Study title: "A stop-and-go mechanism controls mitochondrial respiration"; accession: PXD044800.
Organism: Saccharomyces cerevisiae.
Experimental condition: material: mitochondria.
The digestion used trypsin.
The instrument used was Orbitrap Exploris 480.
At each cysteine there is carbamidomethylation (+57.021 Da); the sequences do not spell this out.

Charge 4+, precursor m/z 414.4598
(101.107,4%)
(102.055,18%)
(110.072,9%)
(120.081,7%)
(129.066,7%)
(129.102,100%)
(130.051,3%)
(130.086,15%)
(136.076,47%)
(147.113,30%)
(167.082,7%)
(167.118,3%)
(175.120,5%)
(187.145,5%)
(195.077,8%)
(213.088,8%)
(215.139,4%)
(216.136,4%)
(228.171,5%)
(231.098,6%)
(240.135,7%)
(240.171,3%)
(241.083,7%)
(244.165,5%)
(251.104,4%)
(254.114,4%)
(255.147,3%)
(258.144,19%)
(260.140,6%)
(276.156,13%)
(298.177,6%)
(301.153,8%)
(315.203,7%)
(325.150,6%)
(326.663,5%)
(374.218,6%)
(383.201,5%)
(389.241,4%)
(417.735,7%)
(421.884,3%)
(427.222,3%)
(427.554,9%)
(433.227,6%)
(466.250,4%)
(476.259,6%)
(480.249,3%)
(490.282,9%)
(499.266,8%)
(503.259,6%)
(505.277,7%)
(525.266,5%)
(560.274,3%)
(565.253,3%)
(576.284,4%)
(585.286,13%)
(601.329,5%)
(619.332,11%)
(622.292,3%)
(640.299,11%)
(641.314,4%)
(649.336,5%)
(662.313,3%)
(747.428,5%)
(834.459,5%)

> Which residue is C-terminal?
Lysine [K].

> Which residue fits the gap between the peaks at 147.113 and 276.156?
The gap equals 129.043 and corresponds to glutamate (E), which has a residue mass of 129.043.

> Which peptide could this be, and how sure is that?
EEVKGDYSKETIEK, firm, 99%

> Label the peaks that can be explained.
147.113 -> y1 | 276.156 -> y2 | 389.241 -> y3 | 619.332 -> y5 | 747.428 -> y6 | 374.218 -> y6++ | 834.459 -> y7 | 417.735 -> y7++ | 499.266 -> y8++ | 585.286 -> y10++ | 649.336 -> y11++ | 433.227 -> y11+++ | 466.250 -> y12+++ | 129.102 -> y1-H2O | 130.086 -> y1-NH3 | 258.144 -> y2-H2O | 576.284 -> y10-H2O++ | 241.083 -> b2-H2O | 525.266 -> b5-H2O | 640.299 -> b6-H2O | 102.055 -> a1 | 231.098 -> a2 | 187.145 -> int. TI-CO | 215.139 -> int. TI | 216.136 -> int. SK | 228.171 -> int. VK | 251.104 -> int. YS | 301.153 -> int. KGD | 101.107 -> imm. K | 136.076 -> imm. Y

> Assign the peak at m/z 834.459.
m/z 834.459 is y7: the last 7 residues (SKETIEK), charge 1+.

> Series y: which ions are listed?
y1, y2, y3, y5, y6, y7, y8, y10, y11 and y12.

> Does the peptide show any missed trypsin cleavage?
2 skipped, after K4 and K9.